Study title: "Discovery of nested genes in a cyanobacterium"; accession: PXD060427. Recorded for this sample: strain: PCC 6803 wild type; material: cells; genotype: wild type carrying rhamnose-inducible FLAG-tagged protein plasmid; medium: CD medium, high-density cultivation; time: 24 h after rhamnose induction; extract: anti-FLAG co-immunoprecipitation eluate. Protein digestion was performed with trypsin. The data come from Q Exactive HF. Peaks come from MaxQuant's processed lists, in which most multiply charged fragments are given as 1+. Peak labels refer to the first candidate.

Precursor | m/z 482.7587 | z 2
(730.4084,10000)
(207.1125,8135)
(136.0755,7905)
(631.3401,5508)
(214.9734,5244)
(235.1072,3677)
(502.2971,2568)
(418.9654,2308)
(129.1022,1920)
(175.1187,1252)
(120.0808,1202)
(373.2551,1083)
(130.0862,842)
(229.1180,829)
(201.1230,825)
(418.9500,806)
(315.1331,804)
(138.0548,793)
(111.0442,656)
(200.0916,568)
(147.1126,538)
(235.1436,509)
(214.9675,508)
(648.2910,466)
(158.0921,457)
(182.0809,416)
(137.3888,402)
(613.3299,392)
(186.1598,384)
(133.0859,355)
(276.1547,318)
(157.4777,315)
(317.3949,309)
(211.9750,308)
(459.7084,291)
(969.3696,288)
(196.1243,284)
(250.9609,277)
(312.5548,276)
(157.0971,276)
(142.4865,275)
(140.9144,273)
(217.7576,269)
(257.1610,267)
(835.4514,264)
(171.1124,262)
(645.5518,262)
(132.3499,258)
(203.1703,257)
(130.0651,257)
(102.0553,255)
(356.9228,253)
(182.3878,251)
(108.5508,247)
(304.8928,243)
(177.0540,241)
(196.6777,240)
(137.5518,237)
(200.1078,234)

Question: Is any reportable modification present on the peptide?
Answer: Nope.

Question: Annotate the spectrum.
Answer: 102.0553 -> imm(E) | 136.0755 -> imm(Y) | 158.0921 -> y1-NH3+ | 175.1187 -> y1+ | 201.1230 -> int(VE-CO) | 207.1125 -> a2+ | 229.1180 -> int(VE) | 235.1072 -> b2+ | 257.1610 -> y2-NH3+ | 373.2551 -> y3+ | 502.2971 -> y4+ | 613.3299 -> y5-H2O+ | 631.3401 -> y5+ | 730.4084 -> y6+

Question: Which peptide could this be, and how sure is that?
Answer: AYVEEVVR
Estimated probability: 0.99

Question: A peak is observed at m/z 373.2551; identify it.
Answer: m/z 373.2551 represents y3+, namely the last 3 residues (VVR), charge 1+.

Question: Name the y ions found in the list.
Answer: y1, y3, y4, y5 and y6.

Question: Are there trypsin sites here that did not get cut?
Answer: None.

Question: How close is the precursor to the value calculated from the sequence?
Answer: m/z (calc) = 482.7585; error = +0.3 ppm.